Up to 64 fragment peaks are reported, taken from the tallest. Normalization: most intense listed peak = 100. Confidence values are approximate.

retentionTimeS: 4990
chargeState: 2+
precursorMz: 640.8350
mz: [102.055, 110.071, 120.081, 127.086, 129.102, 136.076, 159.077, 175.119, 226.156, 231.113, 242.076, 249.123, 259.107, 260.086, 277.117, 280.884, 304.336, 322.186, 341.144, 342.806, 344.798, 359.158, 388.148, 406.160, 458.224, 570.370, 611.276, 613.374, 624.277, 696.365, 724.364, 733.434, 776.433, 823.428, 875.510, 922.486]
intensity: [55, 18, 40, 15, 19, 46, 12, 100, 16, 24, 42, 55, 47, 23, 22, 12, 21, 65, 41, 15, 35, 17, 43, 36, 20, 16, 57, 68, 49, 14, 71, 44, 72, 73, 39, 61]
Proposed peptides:
1) EFEVYGPIK(carb)R (85%)
2) another sequence or form (15%)
Mods: carbamylation on K9
Formula: C59H89N15O17
Theoretical neutral mass: 1279.6561 Da
Precursor error: -0.5 ppm
Share of listed intensity explained: 44%
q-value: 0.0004
Organism: Homo sapiens
Order not fixed by the main ion series: E1-F2, G6-K9
Annotated peaks: 102.055 = a1; 120.081 = immonium F; 136.076 = immonium Y; 175.119 = y1; 249.123 = a2; 259.107 = b2-H2O; 277.117 = b2; 388.148 = b3-H2O; 406.160 = b3; 613.374 = y5; 776.433 = y6; 875.510 = y7

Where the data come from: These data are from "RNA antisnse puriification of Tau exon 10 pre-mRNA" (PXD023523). The biological source of the sample is Homo sapiens. Protein digestion was performed with trypsin. Which instrument and fragmentation? Q Exactive HF and HCD.